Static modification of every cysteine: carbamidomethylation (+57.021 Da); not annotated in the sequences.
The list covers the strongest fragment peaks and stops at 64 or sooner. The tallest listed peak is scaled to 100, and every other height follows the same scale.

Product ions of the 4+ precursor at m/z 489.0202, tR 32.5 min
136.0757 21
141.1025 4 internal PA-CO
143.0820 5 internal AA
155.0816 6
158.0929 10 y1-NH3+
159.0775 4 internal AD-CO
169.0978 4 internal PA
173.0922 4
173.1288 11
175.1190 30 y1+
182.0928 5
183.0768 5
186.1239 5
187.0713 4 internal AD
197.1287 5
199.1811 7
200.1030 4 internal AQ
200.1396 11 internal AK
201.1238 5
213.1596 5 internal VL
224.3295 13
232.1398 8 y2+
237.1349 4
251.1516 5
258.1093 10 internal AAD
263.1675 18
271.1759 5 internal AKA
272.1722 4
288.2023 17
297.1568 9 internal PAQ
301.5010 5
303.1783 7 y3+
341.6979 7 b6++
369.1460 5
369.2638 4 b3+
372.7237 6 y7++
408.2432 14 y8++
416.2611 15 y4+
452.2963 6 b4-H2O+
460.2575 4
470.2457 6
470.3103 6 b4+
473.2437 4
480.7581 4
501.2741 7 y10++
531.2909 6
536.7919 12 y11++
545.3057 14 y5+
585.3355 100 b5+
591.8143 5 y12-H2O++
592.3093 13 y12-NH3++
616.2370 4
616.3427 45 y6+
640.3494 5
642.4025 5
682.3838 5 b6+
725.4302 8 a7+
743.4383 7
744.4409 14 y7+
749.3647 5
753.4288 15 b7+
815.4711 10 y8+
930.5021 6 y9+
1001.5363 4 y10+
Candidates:
* RVLTDPAQAADAKAELAGR (0.99)
Elemental formula: C82H141N27O28; Calculated mass: 1952.0439 Da; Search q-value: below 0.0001; Measured neutral mass: 1952.052 Da; Residues whose order the peaks leave open: R1-L3

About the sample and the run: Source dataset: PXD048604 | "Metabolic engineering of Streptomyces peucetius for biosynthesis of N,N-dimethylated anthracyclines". The sample was sourced from Streptomyces peucetius subsp. caesius. The enzyme used for digestion was trypsin. The peptide ions were fragmented by HCD; the mass spectrometer was Q Exactive HF.